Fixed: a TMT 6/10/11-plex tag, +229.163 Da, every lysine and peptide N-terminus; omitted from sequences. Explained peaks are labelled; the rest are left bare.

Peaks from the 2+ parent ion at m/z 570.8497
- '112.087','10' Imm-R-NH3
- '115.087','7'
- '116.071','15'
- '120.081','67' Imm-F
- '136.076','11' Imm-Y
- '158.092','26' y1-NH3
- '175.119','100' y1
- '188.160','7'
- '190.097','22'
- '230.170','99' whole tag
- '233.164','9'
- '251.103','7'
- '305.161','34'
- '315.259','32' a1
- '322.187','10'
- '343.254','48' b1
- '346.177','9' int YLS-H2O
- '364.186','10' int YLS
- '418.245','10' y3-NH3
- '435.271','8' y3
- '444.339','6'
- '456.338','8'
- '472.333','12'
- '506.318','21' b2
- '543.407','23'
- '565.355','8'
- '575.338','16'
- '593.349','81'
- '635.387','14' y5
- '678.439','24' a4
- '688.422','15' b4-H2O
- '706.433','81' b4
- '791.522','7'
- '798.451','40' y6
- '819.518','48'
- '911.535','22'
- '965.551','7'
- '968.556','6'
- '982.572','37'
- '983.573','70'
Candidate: IYLSFLR
Confidence in the match: 0.25
Alternative assignments: YILSFLR [0.20]; YILSLFR [0.15]
Two adjacent residues could be the other way round.
Neutral mass: 1139.685 Da

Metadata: Species sampled: Equus caballus. Conditions of this sample: strain: Warmblood; material: gluteus medius muscle; mixed groups: myofibrillar myopathy and control horses in one TMT10 set; extract: RIPA buffer protein extract, tryptic peptides. Cleaved with trypsin. For these measurements the instrument was Q Exactive HF.